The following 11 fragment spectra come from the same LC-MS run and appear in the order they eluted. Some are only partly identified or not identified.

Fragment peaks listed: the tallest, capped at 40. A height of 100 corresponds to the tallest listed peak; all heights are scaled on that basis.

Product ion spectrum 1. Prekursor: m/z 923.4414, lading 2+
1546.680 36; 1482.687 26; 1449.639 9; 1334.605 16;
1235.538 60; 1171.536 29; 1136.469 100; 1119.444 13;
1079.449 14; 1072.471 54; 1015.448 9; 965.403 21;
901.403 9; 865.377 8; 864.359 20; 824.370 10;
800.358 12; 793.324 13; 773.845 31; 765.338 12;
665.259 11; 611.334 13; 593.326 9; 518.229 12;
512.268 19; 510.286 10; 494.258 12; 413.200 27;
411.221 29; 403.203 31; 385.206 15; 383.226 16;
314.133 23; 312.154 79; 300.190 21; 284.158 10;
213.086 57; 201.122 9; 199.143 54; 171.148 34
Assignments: -
Candidate sequences: not identified

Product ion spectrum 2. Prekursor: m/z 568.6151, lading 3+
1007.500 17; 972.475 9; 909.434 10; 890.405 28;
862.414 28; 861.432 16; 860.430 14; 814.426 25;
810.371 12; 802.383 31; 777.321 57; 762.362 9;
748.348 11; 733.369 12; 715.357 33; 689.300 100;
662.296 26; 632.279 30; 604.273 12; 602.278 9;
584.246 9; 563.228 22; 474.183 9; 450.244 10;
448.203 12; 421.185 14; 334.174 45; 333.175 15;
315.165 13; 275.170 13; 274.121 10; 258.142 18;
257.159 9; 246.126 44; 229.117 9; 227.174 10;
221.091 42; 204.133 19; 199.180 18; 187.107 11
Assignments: -
Candidate sequences: no confident match

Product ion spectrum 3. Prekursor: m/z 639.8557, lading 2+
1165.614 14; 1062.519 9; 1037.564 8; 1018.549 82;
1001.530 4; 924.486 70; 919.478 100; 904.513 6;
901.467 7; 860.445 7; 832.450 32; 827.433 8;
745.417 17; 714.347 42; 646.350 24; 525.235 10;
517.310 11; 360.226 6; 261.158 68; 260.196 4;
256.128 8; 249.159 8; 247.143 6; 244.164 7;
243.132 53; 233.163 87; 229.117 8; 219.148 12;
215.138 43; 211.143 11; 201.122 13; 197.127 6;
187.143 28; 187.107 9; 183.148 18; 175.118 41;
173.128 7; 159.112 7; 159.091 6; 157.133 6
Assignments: y1 +R (175.118) | y4 +QTI (517.310) | y5 +E (646.350) | y6 +V (745.417) | y7 +S (832.450) | y8 +S (919.478) | y9 +V (1018.549) | y10 +F (1165.614) | b2 +IF (261.158) | b3 +V (360.226) | y8-H2O (901.467) | y9-NH3 (1001.530) | a2 (233.163) | internal-VS-CO (159.112) | internal-VS (187.107) | internal-TI-CO (187.143) | internal-TI-H2O (197.127) | internal-VE-CO (201.122) | internal-TI (215.138) | internal-FV-CO (219.148) | internal-VE (229.117) | internal-FV (247.143)
Candidate sequences: {"IFVSSVEQTIR": "75%"}

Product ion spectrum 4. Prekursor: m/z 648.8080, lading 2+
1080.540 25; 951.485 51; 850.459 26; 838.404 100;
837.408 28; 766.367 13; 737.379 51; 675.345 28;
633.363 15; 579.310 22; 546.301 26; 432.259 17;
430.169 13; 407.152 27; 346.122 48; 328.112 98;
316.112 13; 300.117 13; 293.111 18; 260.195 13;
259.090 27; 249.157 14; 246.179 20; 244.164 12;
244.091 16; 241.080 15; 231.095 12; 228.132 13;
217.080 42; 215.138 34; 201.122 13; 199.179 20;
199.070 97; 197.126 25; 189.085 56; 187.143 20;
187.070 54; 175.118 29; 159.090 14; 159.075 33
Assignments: y2 +VK (246.179) | y3 +W (432.259) | y4 +N (546.301) | y5 +E (675.345) | y6 +Y (838.404) | y7 +I (951.485) | y8 +E (1080.540) | b2 +DT (217.080) | b3 +E (346.122) | b2-H2O (199.070) | b3-H2O (328.112) | a2 (189.085) | internal-TE (231.095) | internal-EN (244.091) | internal-YE (293.111) | internal-YEN (407.152) | internal-ENW (430.169) | imm W (159.090)
Candidate sequences: {"DTEIYENWVK": "99%"}
Modified residues: none
Calculated mass: 1295.6034 Da

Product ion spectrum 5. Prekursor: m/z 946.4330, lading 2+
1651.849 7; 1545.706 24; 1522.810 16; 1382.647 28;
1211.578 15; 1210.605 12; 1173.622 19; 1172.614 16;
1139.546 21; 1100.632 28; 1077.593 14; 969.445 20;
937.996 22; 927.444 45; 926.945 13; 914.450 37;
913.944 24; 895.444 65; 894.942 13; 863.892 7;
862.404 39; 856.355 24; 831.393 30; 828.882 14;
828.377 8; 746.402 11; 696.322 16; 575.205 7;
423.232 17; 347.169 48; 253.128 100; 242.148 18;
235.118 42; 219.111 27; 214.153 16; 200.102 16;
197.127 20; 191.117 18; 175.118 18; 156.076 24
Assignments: y1 +H (156.076) | y2 +P (253.128) | y4 +GL (423.232) | y7 +GTD (696.322) | y8 +C(+57.02) (856.355) | y9 +L (969.445) | y11 +GL (1139.546) | y15 (1545.706) | b2 +FA (219.111) | b3 +Q (347.169) | y2-H2O (235.118) | y16-H2O++ (828.377) | y17-H2O++ (863.892) | a2 (191.117) | internal-AQ (200.102) | internal-AGL (242.148) | y16-H2O++ isotope (828.882)
Candidate sequences: {"FAQYGDAGLLC(+57.02)GTDGLPH": "99%"}
Modified residues: carbamidomethylation on C11
Calculated mass: 1890.8570 Da

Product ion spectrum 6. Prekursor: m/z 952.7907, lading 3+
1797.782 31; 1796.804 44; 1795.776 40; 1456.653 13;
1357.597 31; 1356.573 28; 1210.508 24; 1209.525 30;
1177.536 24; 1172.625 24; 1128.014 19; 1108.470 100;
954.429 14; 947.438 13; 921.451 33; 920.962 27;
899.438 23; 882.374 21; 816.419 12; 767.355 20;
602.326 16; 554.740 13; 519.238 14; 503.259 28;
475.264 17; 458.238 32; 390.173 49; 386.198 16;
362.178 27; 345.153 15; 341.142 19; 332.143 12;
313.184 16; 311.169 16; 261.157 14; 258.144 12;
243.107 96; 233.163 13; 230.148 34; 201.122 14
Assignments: -
Candidate sequences: unknown

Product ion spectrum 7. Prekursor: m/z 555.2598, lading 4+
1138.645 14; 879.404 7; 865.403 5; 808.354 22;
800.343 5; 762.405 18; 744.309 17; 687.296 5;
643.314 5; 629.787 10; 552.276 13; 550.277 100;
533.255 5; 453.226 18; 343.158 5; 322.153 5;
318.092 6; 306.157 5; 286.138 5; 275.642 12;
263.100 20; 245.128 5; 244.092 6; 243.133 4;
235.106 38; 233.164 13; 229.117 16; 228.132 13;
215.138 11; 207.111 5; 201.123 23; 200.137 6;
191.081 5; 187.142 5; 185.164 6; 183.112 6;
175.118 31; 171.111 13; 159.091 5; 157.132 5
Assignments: y1 +R (175.118) | y2 +M (306.157) | y3 +F (453.226) | y4 +P (550.277) | y4++ (275.642) | y7 +NSQ (879.404) | y12++ (744.309) | y13++ +K (808.354) | b3 +GGL (228.132) | b4 +D (343.158) | y4-NH3 (533.255) | a3 (200.137) | internal-GL (171.111) | internal-LD-CO (201.123) | internal-LD (229.117) | internal-DF-CO (235.106) | internal-EN (244.092) | internal-PF (245.128) | internal-DF (263.100) | internal-GLD (286.138)
Candidate sequences: {"GGLDFLKDDENINSQPFMR plus a sodium ion in place of a proton (+21.982 Da), site not determined": "90%"}

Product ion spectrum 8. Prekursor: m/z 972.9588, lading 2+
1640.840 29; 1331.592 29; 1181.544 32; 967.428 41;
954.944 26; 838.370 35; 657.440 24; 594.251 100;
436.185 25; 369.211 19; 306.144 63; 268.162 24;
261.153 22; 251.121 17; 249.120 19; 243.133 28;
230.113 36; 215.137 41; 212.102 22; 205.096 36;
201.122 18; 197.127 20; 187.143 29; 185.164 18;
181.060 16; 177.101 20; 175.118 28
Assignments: y3 +C(+57.02)EK (436.185) | y5 +GT (594.251) | y7 +ML (838.370) | y8 +E (967.428) | y10 +TL (1181.544) | b2 +GF (205.096) | b3 +T (306.144) | a2 (177.101) | internal-TL-CO (187.143) | internal-TL-H2O (197.127) | internal-TL (215.137) | internal-LE (243.133) | internal-FT (249.120)
Candidate sequences: {"GFTLENTTLEMLGTC(+57.02)EK isolated at M+1": "90%"}
Modified residues: carbamidomethylation on C15
Calculated mass: 1942.9016 Da

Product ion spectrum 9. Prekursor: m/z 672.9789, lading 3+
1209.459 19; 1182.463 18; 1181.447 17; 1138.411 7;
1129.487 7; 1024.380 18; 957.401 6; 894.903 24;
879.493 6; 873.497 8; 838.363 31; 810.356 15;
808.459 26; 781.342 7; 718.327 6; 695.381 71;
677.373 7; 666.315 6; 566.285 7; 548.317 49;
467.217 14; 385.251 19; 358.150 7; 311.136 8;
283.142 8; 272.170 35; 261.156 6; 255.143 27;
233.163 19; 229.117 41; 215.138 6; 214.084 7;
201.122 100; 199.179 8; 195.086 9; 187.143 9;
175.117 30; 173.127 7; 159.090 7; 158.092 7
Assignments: y1 +R (175.117) | y2 +P (272.170) | y3 +I (385.251) | y4 +Y (548.317) | y5 +F (695.381) | y6 +L (808.459) | y7 +A (879.493) | y11++ (666.315) | y13++ +DD (781.342) | y14++ +N (838.363) | y15++ +L (894.903) | b2 +DI (229.117) | b9 (1024.380) | b10 +N (1138.411) | b11 +A (1209.459) | y1-NH3 (158.092) | y2-NH3 (255.143) | a2 (201.122) | internal-LF-CO (233.163) | internal-LF (261.156) | internal-FY-CO (283.142) | internal-FY (311.136)
Candidate sequences: {"DILNDDSNDNALFYIPR, carrying a sodium ion in place of a proton (+21.982 Da) at an undetermined site": "90%"}

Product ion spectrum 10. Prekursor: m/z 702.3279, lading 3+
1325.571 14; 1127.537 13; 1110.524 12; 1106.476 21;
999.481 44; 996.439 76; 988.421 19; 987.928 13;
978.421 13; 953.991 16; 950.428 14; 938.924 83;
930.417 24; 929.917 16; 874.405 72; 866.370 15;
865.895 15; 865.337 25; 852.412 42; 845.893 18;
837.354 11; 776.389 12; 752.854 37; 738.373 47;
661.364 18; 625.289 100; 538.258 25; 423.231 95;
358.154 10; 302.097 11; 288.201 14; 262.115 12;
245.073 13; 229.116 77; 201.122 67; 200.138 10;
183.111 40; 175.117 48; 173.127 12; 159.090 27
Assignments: -
Candidate sequences: no confident match

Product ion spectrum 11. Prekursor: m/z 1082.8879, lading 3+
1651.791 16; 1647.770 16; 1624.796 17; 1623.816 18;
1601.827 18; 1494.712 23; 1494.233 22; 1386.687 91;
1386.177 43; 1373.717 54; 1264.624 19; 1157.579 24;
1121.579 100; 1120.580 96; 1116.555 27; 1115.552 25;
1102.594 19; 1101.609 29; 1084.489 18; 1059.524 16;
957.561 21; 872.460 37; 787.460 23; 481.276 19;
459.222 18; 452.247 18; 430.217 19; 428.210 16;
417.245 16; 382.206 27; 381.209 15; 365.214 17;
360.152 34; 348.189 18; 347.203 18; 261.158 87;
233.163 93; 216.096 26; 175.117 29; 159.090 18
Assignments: y3 +SFK (381.209) | y4 +A (452.247) | y21++ (1121.579) | y26++ (1386.177) | b2 +FL (261.158) | b3 +S (348.189) | b15 (1624.796) | y7-H2O++ (382.206) | b4-NH3 (459.222) | b10-H2O (1115.552) | a2 (233.163) | precursor++ (1623.816) | internal-PFD (360.152) | internal-PGVQV (481.276) | b10-H2O isotope (1116.555) | y26++ isotope (1386.687)
Candidate sequences: {"FLSQPFDVAQVFTGSPGVQVPLEDTIASFK with a sodium ion in place of a proton (+21.982 Da) (unlocalised)": "40%"}

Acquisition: Digestion of the proteins employed trypsin. Source instrument: Q Exactive.